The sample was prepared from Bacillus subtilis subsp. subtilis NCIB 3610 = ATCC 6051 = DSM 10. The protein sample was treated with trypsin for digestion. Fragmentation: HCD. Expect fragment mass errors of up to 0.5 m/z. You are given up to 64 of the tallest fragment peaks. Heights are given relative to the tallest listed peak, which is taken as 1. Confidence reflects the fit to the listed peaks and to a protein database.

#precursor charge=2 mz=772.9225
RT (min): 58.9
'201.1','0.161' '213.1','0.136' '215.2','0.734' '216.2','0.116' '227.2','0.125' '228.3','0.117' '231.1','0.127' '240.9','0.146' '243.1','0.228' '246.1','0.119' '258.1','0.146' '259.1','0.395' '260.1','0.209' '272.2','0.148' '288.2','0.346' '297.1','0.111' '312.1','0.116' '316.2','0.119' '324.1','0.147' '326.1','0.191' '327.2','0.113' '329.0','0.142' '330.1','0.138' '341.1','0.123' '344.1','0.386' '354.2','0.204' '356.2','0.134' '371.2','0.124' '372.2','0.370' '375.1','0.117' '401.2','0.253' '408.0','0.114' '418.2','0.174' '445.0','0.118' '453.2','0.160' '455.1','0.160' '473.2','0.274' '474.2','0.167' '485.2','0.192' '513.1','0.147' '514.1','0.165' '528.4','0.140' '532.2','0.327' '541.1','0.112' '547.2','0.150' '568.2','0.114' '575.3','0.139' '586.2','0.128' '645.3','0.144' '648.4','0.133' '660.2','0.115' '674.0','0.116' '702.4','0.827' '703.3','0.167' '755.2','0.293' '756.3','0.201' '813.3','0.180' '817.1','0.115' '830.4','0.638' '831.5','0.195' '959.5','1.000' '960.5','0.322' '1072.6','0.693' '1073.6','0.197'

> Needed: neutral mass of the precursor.
From (m/z − 1.00728) × 2 we get 1543.830 Da.

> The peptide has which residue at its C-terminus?
Arginine (R).

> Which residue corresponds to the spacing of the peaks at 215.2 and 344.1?
A gap of 128.9 fits glutamate (E), residue mass 129.0.

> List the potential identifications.
TLEELEQGLMILR
Match confidence: 99%

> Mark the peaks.
  215.2 b2
  288.2 y2
  316.2 a3
  326.1 b3-18
  344.1 b3
  401.2 y3
  455.1 b4-18
  473.2 b4
  532.2 y4
  568.2 b5-18
  586.2 b5
  645.3 y5
  702.4 y6
  703.3 y6 isotope
  830.4 y7
  831.5 y7 isotope
  959.5 y8
  960.5 y8 isotope
  1072.6 y9
  1073.6 y9 isotope

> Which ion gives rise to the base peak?
The ion y8 accounts for m/z 959.5: the last 8 residues (EQGLMILR), charge 1+.

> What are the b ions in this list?
b2, b3, b4 and b5.

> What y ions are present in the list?
y2, y3, y4, y5, y6, y7, y8 and y9.